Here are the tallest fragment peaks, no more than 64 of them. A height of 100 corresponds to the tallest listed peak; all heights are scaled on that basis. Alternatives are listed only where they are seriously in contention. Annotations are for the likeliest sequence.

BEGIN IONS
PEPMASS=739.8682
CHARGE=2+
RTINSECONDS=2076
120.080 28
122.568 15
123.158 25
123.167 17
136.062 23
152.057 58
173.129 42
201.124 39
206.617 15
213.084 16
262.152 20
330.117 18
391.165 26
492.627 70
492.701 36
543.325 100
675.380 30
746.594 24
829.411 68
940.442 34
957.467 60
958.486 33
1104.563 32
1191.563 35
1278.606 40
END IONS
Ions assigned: 262.152 (y2); 543.325 (y5); 829.411 (y8); 957.467 (y9); 1104.563 (y10); 1191.563 (y11); 1278.606 (y12); 201.124 (b2); 940.442 (y9-NH3); 173.129 (a2); 120.080 (immonium F)
Ranked matches:
- TVSSFQGNDPAISR - firm, 99%
Calculated monoisotopic mass: 1477.7161 Da
Mass error: +3.9 ppm
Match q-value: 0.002
Observed mass: 1477.722 Da

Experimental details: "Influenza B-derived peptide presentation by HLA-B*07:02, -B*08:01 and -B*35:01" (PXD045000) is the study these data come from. Material from Homo sapiens was analysed. Sample conditions: strain: C1R.B*35:01; material: B-lymphoblastoid cells; genotype: transfected with HLA-B*35:01; treatment: uninfected; extract: HLA class I peptides immunopurified with W6/32 antibody; fraction: pool 1. The peptides were not produced by a protease digestion step. Note that the instrument was Q Exactive.